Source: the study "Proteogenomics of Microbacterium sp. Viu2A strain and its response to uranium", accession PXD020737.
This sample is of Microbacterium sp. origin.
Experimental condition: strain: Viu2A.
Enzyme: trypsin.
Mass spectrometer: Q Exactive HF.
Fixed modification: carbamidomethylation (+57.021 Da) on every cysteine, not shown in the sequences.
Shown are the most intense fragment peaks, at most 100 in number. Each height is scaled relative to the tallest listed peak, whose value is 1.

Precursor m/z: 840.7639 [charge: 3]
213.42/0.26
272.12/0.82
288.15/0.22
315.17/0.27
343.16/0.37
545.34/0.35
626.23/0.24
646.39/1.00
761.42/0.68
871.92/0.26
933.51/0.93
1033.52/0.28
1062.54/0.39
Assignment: GDVAITAHESALHRPMGAM[Oxidation]ISALR
Match confidence: very low
Alternatives: GDVAITAHESALHRPM[Oxidation]GAMISALR (very low)
The peaks do not settle the modification site.
Marked peaks under the best match: 1062.54 is y(10); 272.12 is b(3); 343.16 is b(4); 761.42 is y(14)-H2O++; 315.17 is a(4)